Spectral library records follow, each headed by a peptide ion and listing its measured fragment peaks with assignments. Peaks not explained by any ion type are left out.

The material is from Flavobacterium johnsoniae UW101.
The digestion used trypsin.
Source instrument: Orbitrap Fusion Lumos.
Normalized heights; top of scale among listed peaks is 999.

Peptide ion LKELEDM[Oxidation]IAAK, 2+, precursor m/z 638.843
129.10 999 y1-H2O
147.11 68 y1
218.15 65 y2
242.19 201 b2
289.19 84 y3
353.22 41 b3-H2O
371.23 145 b3
549.30 32 y5
550.30 74 y10-CH4SO²⁺
582.30 91 y10²⁺
729.38 56 y7-CH4SO
793.37 103 y7
842.46 117 y8-CH4SO
875.41 49 b7
906.46 212 y8
971.50 245 y9-CH4SO
1017.49 38 y9-H2O
1018.50 41 y9-H2O+i
1035.50 327 y9
Reliability: 99%